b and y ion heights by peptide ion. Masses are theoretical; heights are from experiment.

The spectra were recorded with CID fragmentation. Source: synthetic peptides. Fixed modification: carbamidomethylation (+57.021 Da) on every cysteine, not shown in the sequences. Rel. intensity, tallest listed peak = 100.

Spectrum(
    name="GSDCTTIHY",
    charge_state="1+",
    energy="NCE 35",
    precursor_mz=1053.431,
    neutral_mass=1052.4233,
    mzs=[872.357, 794.350, 319.140, 735.298, 432.224, 909.377, 533.272, 622.214, 634.320, 521.166, 996.409, 420.118],
    intensities=[100, 30, 20, 10, 8, 6, 6, 3, 2, 1, 1, 1],
    assignment=["b8", "y6", "y2", "b7", "y3", "y7", "y4", "b6", "y5", "b5", "y8", "b4"]
)

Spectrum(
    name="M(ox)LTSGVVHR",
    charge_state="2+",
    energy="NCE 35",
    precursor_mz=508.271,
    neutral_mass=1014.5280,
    mzs=[755.416, 654.368, 261.127, 411.246, 841.424, 175.119, 567.336, 312.178, 378.212, 362.174, 605.296, 449.206, 704.365, 868.500, 284.172, 421.215, 327.688],
    intensities=[100, 68, 45, 29, 26, 25, 24, 20, 16, 15, 7, 6, 6, 6, 5, 4, 3],
    assignment=["y7", "y6", "b2", "y3", "b8", "y1", "y5", "y2", "y7²⁺", "b3", "b6", "b4", "b7", "y8", "y5²⁺", "b8²⁺", "y6²⁺"]
)

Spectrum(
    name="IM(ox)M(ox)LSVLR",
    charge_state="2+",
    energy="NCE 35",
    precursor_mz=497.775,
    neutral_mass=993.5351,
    mzs=[734.423, 441.233, 474.303, 261.127, 587.388, 408.162, 288.203, 387.271, 521.246, 881.458, 175.119, 707.347, 820.431, 608.278, 367.715, 294.197],
    intensities=[100, 76, 34, 26, 25, 16, 12, 10, 8, 7, 6, 4, 4, 3, 3, 1],
    assignment=["y6", "y7²⁺", "y4", "b2", "y5", "b3", "y2", "y3", "b4", "y7", "y1", "b6", "b7", "b5", "y6²⁺", "y5²⁺"]
)

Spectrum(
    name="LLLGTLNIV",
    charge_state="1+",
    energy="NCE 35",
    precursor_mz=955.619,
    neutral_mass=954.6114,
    mzs=[838.540, 725.456, 729.451, 611.413, 498.329, 340.259, 616.366, 397.281, 458.297, 559.345, 842.535],
    intensities=[100, 18, 17, 12, 4, 2, 2, 2, 1, 1, 1],
    assignment=["b8", "b7", "y7", "b6", "b5", "b3", "y6", "b4", "y4", "y5", "y8"]
)

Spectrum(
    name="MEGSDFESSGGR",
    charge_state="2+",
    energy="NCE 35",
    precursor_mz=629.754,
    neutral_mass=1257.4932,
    mzs=[998.417, 739.337, 463.226, 592.269, 854.364, 261.090, 520.171, 376.194, 564.234, 941.396, 796.282, 1127.460, 667.239, 289.162, 405.144, 318.112, 499.712, 883.314, 970.346, 232.140, 1084.389, 1027.367, 370.172, 471.202],
    intensities=[100, 34, 33, 33, 27, 24, 16, 11, 11, 11, 10, 9, 7, 6, 6, 6, 6, 3, 2, 1, 1, 1, 1, 1],
    assignment=["y10", "y7", "y5", "y6", "y8", "b2", "b5", "y4", "y11²⁺", "y9", "b7", "y11", "b6", "y3", "b4", "b3", "y10²⁺", "b8", "b9", "y2", "b11", "b10", "y7²⁺", "y9²⁺"]
)